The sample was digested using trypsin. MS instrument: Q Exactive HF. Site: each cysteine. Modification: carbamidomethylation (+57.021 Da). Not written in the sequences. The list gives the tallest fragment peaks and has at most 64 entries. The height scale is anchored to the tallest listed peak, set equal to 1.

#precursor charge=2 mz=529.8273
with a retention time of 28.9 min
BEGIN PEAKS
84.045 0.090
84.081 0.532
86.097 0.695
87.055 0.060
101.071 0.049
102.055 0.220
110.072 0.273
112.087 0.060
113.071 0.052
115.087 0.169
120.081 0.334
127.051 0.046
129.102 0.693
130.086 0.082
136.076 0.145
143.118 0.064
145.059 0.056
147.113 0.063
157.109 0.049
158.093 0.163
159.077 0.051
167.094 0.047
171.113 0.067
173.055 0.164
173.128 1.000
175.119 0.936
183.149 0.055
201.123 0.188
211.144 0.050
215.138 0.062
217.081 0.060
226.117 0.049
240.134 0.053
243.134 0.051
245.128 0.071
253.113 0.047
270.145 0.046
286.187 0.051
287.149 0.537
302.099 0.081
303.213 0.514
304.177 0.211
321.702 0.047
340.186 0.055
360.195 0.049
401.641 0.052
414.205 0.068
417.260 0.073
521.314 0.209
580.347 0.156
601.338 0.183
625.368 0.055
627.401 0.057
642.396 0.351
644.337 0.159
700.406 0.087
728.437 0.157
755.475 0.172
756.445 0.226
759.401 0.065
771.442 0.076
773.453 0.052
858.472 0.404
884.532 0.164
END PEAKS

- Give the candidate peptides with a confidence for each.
  FRIPLEKR (prob. 0.99)

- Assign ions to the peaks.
  84.045 → Imm-E-H2O
84.081 → Imm-K-NH3
86.097 → Imm-L/I
102.055 → Imm-E
112.087 → Imm-R-NH3
120.081 → Imm-F
157.109 → y1-H2O
158.093 → y1-NH3
175.119 → y1
183.149 → internal IP-CO
211.144 → internal IP
215.138 → internal LE-CO
243.134 → internal LE
286.187 → y2-NH3
287.149 → b2-NH3
303.213 → y2
304.177 → b2
321.702 → y5^2
340.186 → internal PLE
417.260 → b3
521.314 → parent-NH3^2
625.368 → y5-NH3
627.401 → b5
642.396 → y5
755.475 → y6
756.445 → b6
884.532 → b7

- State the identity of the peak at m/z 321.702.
  The ion observed at m/z 321.702 is y5^2. It represents the last 5 residues (PLEKR), charge 2+.

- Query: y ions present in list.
  y1, y2, y5 and y6.